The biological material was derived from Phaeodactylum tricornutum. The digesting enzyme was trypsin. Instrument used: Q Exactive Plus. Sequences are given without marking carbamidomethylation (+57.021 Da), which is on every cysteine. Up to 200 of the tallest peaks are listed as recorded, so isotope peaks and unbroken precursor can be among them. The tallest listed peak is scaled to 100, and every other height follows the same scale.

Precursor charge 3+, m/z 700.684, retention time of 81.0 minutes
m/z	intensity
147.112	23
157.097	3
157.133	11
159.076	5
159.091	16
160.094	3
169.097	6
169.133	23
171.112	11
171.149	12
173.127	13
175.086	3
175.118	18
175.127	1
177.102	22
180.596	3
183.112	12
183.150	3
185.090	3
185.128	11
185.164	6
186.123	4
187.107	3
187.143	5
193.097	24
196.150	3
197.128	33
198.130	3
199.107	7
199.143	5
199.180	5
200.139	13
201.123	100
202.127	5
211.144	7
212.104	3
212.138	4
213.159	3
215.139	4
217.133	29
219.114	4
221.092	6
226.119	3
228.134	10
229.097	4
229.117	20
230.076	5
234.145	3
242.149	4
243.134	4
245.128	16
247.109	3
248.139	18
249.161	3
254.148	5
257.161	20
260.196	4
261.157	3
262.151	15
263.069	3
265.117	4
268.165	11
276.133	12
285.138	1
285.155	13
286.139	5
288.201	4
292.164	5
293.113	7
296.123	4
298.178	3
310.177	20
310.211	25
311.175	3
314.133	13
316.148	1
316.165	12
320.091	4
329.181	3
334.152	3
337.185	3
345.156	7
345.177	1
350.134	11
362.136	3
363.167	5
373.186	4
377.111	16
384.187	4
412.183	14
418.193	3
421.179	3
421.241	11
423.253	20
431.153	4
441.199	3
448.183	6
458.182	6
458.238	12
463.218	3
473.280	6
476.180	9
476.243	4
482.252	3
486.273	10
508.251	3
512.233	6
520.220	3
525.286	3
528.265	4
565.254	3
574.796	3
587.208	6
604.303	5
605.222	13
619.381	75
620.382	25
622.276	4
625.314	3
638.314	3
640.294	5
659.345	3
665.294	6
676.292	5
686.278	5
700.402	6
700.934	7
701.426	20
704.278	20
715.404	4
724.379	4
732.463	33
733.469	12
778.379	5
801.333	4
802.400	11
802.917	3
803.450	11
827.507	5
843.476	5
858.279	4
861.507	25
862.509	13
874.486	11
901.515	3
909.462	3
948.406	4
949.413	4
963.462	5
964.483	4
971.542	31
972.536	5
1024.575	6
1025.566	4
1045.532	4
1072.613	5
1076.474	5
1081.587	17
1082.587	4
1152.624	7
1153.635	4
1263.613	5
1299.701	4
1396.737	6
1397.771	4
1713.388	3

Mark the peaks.
201.123 a2+, 619.381 y5+, 732.463 y6+, 620.382 y5+ isotope, 310.211 internal LPV, 861.507 y7+, 147.112 y1+, 229.117 b2+, 310.177 y2+, 423.253 y3+, 704.278 b7+, 1081.587 y9+, 377.111 internal GGDM(ox), 605.222 b6+, 862.509 y7+ isotope, 733.469 y6+ isotope, 276.133 internal FAG, 316.165 internal PFA, 350.134 internal GYE, 228.134 internal LGG, 1152.624 y10+, 458.182 b5+, 1024.575 y8+, 665.294 internal PFAGYE, 1396.737 y12+, 587.208 b6-H2O+, 292.164 y2-H2O+, 230.076 internal GGD, 640.294 b7-CH4SO+, 286.139 b3+, 202.127 a2+ isotope, 676.292 a7+, 1076.474 b11+, 686.278 b7-H2O+, 320.091 internal GDM(ox), 1153.635 y10+ isotope, 949.413 b9+ isotope, 1082.587 y9+ isotope, 948.406 b9+, 1299.701 y11+, 801.333 b8+, 373.186 internal PFAG, 362.136 internal DM(ox)V, 463.218 internal GYEL

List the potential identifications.
DLGGDM(ox)VPFAGYELPVLYK - 99%

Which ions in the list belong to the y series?
y1, y2, y3, y5, y6, y7, y8, y9, y10, y11 and y12.

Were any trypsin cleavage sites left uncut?
Zero.

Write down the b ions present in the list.
b2, b3, b5, b6, b7, b8, b9 and b11.

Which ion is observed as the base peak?
That's a2+ at m/z 201.123, in other words the first 2 residues (DL), charge 1+, minus CO.